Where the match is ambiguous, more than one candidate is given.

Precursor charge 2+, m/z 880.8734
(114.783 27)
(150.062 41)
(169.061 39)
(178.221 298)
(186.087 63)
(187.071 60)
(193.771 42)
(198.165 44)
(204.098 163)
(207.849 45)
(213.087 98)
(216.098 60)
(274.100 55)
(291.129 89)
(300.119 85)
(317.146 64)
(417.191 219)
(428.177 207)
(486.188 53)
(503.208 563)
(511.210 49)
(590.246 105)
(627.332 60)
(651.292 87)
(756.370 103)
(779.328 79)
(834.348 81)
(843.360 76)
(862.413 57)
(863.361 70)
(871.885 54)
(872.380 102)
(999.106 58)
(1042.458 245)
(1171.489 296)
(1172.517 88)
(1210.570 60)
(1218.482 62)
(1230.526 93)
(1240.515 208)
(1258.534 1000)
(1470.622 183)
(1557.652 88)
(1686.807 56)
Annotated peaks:
- y2, 204.098
- y3, 291.129
- y5, 503.208
- y6, 590.246
- b3, 417.191
- b5, 627.332
- b6, 756.370
- b9, 1042.458
- b10, 1171.489
- b11, 1258.534
- b13, 1470.622
- b14, 1557.652
- b14^2, 779.328
- b15^2, 843.360
- y2-H2O, 186.087
- y2-NH3, 187.071
- y3-NH3, 274.100
- y5-NH3, 486.188
- b11-H2O, 1240.515
- b15-H2O^2, 834.348
- a11, 1230.526
- int(PD), 213.087
- int(SQ), 216.098
- int(SPD), 300.119
- int(PDSQ), 428.177
Best match: MERPLENGDESPDSQG
Match probability: 99%
Calculated monoisotopic mass: 1759.7319 Da
Error: +0.2 ppm
Measured neutral mass: 1759.732 Da
Termini: one end was not made by the enzyme

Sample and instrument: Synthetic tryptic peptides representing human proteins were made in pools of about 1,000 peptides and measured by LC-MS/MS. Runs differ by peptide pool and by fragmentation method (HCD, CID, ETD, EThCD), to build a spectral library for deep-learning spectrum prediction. Conditions of this sample: run type: standard; material: synthetic tryptic peptide pool. Mass spectrometer Orbitrap Fusion ETD, fragmentation HCD. The sample consists of synthetic peptides.